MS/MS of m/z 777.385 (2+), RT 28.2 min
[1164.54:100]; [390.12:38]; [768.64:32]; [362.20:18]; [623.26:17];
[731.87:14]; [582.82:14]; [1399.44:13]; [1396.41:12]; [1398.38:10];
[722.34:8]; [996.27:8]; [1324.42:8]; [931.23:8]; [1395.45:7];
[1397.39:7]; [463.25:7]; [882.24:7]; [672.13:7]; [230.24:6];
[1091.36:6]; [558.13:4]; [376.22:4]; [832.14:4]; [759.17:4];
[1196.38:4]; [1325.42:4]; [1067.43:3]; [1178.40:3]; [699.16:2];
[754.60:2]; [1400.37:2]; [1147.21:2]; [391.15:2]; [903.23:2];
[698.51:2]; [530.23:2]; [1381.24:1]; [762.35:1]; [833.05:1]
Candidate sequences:
* [+229.1629]-C[+57.0215]PANC[+57.0215]VC[+57.0215]SK[+229.1629] [almost certain, 99%]
Modified residues: a TMT 6/10/11-plex tag on the N-terminus, carbamidomethylation on C1, carbamidomethylation on C5, carbamidomethylation on C7 and a TMT 6/10/11-plex tag on K9; Molecular formula: C57[13C]8H110N16[15N]2O19S3; Matched intensity: 74%; Bonds covered: 8 of 8; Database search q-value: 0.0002; From protein: NT-3 growth factor receptor (Ntrk3, Q6VNS1); Protein positions: 32-40; Species: Mus musculus; Observed mass: 1552.755 Da; Termini: one end was not made by the enzyme; Order not shown by the fragments: none
Identified fragments:
y1	376.22
y2	463.25
y3	623.26
y4	722.34
y5	882.24
y6	996.27
y7	1067.43
y8	1164.54
y8++	582.82
b1	390.12
b3	558.13
b4	672.13
b5	832.14
b6	931.23
b7	1091.36
b8	1178.40
a1	362.20
a3	530.23
prec-H2O++	768.64
b1 iso1	391.15
b5 iso1	833.05

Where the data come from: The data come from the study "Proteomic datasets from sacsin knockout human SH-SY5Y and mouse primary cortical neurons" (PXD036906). Sample species: Mus musculus. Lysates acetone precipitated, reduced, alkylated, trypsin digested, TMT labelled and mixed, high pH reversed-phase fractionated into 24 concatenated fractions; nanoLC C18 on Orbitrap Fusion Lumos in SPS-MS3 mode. Peptides were produced with trypsin as the protease. Peptide fragmentation: CID. Low-resolution MS/MS; allow 0.5 m/z on fragment masses.